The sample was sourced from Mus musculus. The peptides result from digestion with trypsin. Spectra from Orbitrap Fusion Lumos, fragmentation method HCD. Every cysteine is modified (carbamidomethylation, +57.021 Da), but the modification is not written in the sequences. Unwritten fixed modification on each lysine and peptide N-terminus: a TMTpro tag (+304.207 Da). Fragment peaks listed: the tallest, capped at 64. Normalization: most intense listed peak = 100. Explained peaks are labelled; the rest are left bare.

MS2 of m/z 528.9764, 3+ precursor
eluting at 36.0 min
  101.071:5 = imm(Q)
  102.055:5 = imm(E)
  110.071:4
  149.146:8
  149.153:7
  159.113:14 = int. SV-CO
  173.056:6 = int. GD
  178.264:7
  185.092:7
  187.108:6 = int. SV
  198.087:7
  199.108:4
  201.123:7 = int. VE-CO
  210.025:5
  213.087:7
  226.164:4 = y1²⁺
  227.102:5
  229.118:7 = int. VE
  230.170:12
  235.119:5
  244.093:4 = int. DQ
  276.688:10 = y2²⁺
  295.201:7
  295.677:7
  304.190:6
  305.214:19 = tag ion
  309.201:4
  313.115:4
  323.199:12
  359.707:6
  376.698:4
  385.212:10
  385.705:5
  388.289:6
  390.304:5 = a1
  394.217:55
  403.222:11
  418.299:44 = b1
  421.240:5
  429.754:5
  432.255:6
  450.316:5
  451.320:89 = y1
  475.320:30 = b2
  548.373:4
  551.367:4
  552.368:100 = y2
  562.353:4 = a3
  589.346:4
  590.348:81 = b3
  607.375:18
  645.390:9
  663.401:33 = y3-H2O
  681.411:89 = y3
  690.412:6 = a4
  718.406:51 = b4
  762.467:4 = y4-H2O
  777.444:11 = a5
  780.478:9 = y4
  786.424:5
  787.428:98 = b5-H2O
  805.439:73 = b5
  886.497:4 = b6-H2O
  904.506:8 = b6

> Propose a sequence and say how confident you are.
LGDQSVETK [very strong, 99%]

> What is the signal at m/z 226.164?
Assignment for m/z 226.164: y1²⁺, i.e. the last residue (K), charge 2+.

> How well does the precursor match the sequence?
Error +3.6 ppm vs. calculated m/z 528.9745.